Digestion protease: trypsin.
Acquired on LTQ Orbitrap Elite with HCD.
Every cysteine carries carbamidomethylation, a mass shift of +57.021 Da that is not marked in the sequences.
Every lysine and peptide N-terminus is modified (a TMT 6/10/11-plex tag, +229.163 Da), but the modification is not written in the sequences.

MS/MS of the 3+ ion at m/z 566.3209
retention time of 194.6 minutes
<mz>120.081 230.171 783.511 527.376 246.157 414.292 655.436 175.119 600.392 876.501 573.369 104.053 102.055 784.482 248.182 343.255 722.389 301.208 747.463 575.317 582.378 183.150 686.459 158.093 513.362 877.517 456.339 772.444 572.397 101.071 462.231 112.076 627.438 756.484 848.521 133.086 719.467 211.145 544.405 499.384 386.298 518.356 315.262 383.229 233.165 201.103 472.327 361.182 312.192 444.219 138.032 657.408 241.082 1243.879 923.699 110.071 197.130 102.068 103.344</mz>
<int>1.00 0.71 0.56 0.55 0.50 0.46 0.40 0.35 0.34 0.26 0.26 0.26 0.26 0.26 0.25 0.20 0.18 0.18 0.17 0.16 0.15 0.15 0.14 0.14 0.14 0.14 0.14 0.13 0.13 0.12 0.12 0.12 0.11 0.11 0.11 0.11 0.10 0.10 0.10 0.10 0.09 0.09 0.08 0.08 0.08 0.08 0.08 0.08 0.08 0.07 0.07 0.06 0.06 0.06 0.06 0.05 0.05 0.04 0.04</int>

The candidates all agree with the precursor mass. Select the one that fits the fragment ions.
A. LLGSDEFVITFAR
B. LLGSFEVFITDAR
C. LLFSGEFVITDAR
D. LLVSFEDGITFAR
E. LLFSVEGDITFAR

Answer: B
Matching b and y ions: 6 for A, 12 for B, 9 for C, 4 for D and 5 for E.

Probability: 99%
Peak identities: 102.06 immonium E; 120.08 immonium F; 158.09 y1-NH3; 175.12 y1; 230.17 tag ion; 246.16 y2; 315.26 a1; 343.26 b1; 361.18 y3; 444.22 y4-H2O; 456.34 b2; 462.23 y4; 513.36 b3; 572.40 a4; 575.32 y5; 582.38 b4-H2O; 600.39 b4; 719.47 a5; 722.39 y6; 747.46 b5; 876.50 b6